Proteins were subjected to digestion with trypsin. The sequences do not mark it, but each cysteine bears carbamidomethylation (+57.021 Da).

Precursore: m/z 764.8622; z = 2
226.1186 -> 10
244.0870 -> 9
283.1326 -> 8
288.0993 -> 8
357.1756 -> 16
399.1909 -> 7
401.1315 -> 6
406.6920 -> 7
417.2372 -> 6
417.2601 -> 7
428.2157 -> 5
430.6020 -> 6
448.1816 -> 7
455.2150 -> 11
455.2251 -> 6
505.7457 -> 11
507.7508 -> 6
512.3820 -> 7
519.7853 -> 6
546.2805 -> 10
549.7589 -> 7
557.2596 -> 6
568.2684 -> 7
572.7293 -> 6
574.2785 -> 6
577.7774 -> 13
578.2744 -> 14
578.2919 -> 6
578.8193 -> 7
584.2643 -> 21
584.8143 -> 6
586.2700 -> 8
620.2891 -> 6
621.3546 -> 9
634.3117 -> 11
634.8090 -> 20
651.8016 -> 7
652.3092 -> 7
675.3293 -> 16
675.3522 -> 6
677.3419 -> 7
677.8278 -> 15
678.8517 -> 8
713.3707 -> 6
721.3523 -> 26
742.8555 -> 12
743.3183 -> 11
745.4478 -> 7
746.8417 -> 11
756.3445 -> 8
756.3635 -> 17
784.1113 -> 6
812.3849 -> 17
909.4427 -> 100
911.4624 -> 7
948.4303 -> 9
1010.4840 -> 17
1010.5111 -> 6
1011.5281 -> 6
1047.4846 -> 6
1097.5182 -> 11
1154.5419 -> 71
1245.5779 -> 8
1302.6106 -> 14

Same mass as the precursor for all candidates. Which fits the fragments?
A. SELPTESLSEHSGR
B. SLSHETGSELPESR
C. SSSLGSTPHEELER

Choice C, SSSLGSTPHEELER. Matched ions (b and y): 1 for A, 1 for B and 14 for C.

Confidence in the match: high, 99%
Peak annotations: [(546.2805, "y4+"), (675.3293, "y5+"), (812.3849, "y6+"), (909.4427, "y7+"), (455.2251, "y7++"), (1010.4840, "y8+"), (505.7457, "y8++"), (1097.5182, "y9+"), (1154.5419, "y10+"), (577.7774, "y10++"), (634.3117, "y11++"), (677.8278, "y12++"), (721.3523, "y13++"), (620.2891, "b7+"), (357.1756, "b4-H2O+"), (756.3445, "precursor-NH3++"), (578.2744, "y10++ isotope")]